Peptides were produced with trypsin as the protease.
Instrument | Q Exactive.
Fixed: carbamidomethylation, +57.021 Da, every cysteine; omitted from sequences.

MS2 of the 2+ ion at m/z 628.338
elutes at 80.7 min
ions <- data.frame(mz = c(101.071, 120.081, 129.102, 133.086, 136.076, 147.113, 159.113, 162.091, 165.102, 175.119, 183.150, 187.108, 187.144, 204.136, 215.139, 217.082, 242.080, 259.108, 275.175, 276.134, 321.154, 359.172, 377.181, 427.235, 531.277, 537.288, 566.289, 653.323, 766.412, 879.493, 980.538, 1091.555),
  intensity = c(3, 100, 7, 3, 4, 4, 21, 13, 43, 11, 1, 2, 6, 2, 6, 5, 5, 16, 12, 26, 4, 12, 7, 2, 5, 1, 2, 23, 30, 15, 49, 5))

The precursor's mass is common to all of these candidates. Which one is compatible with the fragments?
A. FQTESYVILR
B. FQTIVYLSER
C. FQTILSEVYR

Candidate C.

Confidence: very strong
Labelled peaks: {"175.12": "y1", "566.29": "y4", "653.32": "y5", "766.41": "y6", "879.49": "y7", "980.54": "y8", "276.13": "b2", "377.18": "b3", "321.15": "y2-NH3", "259.11": "b2-NH3", "359.17": "b3-H2O", "187.14": "int TI-CO", "215.14": "int TI", "217.08": "int SE", "101.07": "imm Q", "120.08": "imm F", "136.08": "imm Y"}